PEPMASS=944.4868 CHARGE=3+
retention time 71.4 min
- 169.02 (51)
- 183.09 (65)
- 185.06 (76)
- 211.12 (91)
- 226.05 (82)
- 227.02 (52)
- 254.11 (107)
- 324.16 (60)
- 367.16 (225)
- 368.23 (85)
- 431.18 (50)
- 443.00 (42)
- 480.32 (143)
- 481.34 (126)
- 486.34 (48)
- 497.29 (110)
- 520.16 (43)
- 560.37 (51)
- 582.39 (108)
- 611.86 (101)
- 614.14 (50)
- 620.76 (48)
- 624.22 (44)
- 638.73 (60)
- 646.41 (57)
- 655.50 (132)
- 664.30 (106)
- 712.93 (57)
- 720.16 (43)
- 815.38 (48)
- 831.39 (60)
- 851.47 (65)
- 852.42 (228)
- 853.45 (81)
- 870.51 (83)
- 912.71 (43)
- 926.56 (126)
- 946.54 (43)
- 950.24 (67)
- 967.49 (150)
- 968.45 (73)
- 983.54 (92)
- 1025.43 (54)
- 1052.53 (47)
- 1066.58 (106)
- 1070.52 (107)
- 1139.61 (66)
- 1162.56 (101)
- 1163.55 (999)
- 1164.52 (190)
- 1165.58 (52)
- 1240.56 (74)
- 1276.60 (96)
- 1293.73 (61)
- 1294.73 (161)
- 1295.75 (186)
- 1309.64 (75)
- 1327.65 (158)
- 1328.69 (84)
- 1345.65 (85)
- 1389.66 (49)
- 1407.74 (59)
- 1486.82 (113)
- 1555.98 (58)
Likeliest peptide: VIFHPEFLSSTSPLLPVDYEEFVR(+10)
Reliability: 99%
Chemical formula: C128[13C]6H197N25[15N]4O38
Calculated mass: 2830.4457 Da
Matched intensity: 53%
Species: Homo sapiens
Neutral mass: 2830.439 Da
Peak identities: 185.06 = y1+; 431.18 = y3+; 497.29 = b4+; 560.37 = y4+; 582.39 = y9++; 664.30 = b12-H2O++; 712.93 = b13-H2O++; 852.42 = y6+; 853.45 = y6+ isotope; 870.51 = b7+; 967.49 = y7+; 968.45 = y7+ isotope; 983.54 = b8+; 1052.53 = b9-H2O+; 1066.58 = y8+; 1070.52 = b9+; 1139.61 = b10-H2O+; 1163.55 = y9+; 1164.52 = y9+ isotope; 1240.56 = b11-H2O+; 1276.60 = y10+; 1327.65 = b12-H2O+; 1328.69 = b12-H2O+ isotope; 1345.65 = b12+; 1389.66 = y11+; 1486.82 = y12+

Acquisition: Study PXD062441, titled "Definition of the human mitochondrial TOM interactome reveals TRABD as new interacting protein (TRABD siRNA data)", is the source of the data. Source organism: Homo sapiens. Sample conditions: strain: HEK293 Flp-In T-REx; material: whole cell lysate; medium: SILAC DMEM high glucose with 10% dialyzed FBS; time: 72 h after siRNA transfection; silac mix: TRABD siRNA versus non-targeting siRNA. The protease used was trypsin. Fragmentation by HCD; spectra measured on Orbitrap Ascend. Fragments were measured at unit resolution, so match them within 0.5 m/z.